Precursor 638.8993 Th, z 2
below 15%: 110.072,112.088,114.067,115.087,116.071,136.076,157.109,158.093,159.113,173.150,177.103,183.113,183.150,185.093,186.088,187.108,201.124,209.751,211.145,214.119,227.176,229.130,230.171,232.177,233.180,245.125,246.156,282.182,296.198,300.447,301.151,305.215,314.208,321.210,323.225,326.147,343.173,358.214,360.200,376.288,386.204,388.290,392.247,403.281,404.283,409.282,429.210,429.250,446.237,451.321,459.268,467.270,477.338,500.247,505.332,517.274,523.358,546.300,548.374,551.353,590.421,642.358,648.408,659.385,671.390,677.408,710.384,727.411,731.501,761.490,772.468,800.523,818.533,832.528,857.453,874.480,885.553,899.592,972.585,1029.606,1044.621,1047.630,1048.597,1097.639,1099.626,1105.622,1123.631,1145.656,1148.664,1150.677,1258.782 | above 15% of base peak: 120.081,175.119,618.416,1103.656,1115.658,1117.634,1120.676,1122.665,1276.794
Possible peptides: {"(+304.21)-SLLLSVNAR": "confident"}
Chemical formula: C50[13C]7H102N14[15N]2O16
Monoisotopic mass: 1275.7835 Da
Precursor error: +0.4 ppm
Bond coverage: 8 of 8
Observed mass: 1275.784 Da
Identified fragments: 175.119 (y1); 246.156 (y2); 360.200 (y3); 459.268 (y4); 546.300 (y5); 659.385 (y6); 772.468 (y7); 885.553 (y8); 392.247 (b1); 505.332 (b2); 618.416 (b3); 731.501 (b4); 818.533 (b5); 157.109 (y1-H2O); 158.093 (y1-NH3); 229.130 (y2-NH3); 343.173 (y3-NH3); 642.358 (y6-NH3); 800.523 (b5-H2O); 899.592 (b6-H2O); 477.338 (a2); 590.421 (a3); 1276.794 (precursor); 296.198 (int. LLS-H2O); 301.151 (int. SVN); 314.208 (int. LLS); 112.088 (R-NH3 immonium); 305.215 (cleaved tag)

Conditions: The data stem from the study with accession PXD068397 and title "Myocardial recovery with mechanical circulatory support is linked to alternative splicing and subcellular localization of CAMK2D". The sample was prepared from Homo sapiens. Proteins were digested with trypsin. Mass spectrometer: Q Exactive HF-X. These are deconvoluted peaks, so an ion of higher charge, the precursor included, can appear at its 1+ m/z.